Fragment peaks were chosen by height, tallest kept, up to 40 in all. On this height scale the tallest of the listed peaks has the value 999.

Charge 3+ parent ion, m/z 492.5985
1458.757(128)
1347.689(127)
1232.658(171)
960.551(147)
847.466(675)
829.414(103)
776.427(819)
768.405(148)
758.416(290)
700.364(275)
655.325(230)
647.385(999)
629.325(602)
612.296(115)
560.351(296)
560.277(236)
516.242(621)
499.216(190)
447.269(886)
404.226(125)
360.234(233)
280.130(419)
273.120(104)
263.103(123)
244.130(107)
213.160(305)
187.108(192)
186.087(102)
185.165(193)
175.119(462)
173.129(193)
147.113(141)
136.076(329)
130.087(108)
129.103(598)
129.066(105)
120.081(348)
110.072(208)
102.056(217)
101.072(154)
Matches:
1. KN(+0.98)SGQLAESLSGKR - almost certain, 98%
Mods: deamidation on N2
Share of listed intensity explained: 65%
Protein's organism: Trypanosoma brucei
Order not fixed by the main ion series: S3-Q5, G12-K13
Fragment annotation: 101.072: Imm-Q; 102.056: Imm-E; 175.119: y1; 186.087: int. GQ; 244.130: b2; 273.120: int. SGQ; 360.234: y3; 447.269: y4; 499.216: b5-NH3; 516.242: b5; 560.351: y5; 612.296: b6-NH3; 629.325: b6; 647.385: y6; 700.364: b7; 758.416: y7-H2O; 776.427: y7; 829.414: b8; 847.466: y8; 960.551: y9; 1232.658: y12; 1347.689: y13

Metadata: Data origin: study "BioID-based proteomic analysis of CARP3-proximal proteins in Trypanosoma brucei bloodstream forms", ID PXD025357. This one is from Trypanosoma brucei. Sample conditions: material: cells; time: bloodstream form. Digestion enzyme: trypsin. Spectrometer: Q Exactive. Multiply charged fragments may be listed at their singly charged m/z, since the data were charge-deconvoluted.